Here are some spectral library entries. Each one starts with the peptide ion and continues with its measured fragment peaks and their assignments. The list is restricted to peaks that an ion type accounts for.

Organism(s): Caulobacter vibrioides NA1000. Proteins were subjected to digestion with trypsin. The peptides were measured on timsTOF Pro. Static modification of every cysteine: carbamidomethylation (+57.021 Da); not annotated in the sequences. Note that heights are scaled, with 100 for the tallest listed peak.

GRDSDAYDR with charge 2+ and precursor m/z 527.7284
• {329.151, 13} b3
• {436.189, 17} y3-NH3
• {514.181, 12} b5-NH3
• {518.719, 16} p-H2O++
• {519.222, 36} p-NH3++
• {524.244, 62} y4
• {531.219, 100} b5
• {602.259, 56} b6
• {639.271, 16} y5
• {726.305, 28} y6
• {765.316, 37} b7
• {841.323, 11} y7
• {980.410, 39} y8-NH3
How sure: very strong, 99%